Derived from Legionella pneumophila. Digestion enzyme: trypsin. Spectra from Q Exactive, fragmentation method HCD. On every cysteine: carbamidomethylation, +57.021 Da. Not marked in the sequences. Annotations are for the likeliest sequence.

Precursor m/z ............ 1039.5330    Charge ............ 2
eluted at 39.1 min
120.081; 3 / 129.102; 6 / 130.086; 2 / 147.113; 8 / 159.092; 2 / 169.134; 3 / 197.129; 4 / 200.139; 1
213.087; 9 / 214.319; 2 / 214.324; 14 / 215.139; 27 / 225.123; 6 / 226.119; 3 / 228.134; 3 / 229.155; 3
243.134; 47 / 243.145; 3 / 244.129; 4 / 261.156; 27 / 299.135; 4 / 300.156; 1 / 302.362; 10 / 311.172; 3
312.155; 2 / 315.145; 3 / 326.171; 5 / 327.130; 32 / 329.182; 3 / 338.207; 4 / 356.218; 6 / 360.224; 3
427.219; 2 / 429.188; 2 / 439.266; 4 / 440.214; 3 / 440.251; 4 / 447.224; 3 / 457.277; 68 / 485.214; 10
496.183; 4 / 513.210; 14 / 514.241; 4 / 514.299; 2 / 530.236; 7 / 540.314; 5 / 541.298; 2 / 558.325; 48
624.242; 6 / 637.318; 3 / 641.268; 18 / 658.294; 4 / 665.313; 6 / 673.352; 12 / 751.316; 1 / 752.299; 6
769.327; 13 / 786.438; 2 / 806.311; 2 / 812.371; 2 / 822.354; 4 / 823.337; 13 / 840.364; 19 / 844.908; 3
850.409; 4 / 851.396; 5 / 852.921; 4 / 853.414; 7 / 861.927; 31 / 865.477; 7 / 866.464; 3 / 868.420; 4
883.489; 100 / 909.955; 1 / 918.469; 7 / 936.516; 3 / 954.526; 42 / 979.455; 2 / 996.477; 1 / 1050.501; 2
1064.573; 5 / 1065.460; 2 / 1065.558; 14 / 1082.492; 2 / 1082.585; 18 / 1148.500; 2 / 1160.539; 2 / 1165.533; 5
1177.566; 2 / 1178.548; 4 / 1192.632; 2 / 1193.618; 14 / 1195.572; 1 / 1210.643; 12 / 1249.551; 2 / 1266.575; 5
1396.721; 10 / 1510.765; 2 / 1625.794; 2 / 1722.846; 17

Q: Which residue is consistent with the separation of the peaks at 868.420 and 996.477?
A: The spacing comes out at 128.057. That corresponds to glutamine (Q), residue mass 128.059.

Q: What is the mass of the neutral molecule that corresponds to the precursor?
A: With 1.00728 as the proton mass, (m/z − 1.00728) × 2 = 2077.051 Da.

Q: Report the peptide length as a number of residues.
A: 18 amino acid residues.

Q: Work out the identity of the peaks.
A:
  147.113 y1+ +K
  261.156 y2+ +N
  360.224 y3+ +V
  457.277 y4+ +P
  558.325 y5+ +T
  673.352 y6+ +D
  786.438 y7+ +L
  883.489 y8+ +P
  954.526 y9+ +A
  1082.585 y10+ +Q
  1210.643 y11+ +Q
  1396.721 y12+ +W
  1510.765 y13+ +N
  1625.794 y14+ +D
  1722.846 y15+ +P
  861.927 y15++
  918.469 y16++ +L
  243.134 b2+ +EL
  356.218 b3+ +L
  868.420 b7+
  996.477 b8+ +Q
  1195.572 b10+ +QA
  129.102 y1-H2O+
  130.086 y1-NH3+
  243.145 y2-H2O+
  244.129 y2-NH3+
  439.266 y4-H2O+
  440.251 y4-NH3+
  540.314 y5-H2O+
  541.298 y5-NH3+
  865.477 y8-H2O+
  866.464 y8-NH3+
  936.516 y9-H2O+
  1064.573 y10-H2O+
  1065.558 y10-NH3+
  1192.632 y11-H2O+
  1193.618 y11-NH3+
  852.921 y15-H2O++
  853.414 y15-NH3++
  909.955 y16-NH3++
  225.123 b2-H2O+
  338.207 b3-H2O+
  665.313 b6-NH3+
  850.409 b7-H2O+
  851.396 b7-NH3+
  979.455 b8-NH3+
  1177.566 b10-H2O+
  1178.548 b10-NH3+
  215.139 a2+
  169.134 int PV-CO
  197.129 int PV
  213.087 int PD
  311.172 int PVN
  315.145 int WQ
  326.171 int LPD
  327.130 int PDN
  427.219 int PLDT
  429.188 int NWQ
  440.214 int LPDN
  513.210 int PDNW
  514.241 int WQQA
  641.268 int PDNWQ
  769.327 int PDNWQQ
  159.092 imm. W

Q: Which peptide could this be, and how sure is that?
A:
- ELLPDNWQQAPLDTPVNK - 0.99

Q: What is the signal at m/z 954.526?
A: You are looking at y9+ at m/z 954.526, which corresponds to the last 9 residues (APLDTPVNK), charge 1+.

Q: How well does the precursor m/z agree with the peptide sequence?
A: Against the calculated m/z of 1039.5313, the error is +1.6 ppm.

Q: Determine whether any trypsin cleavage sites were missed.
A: None.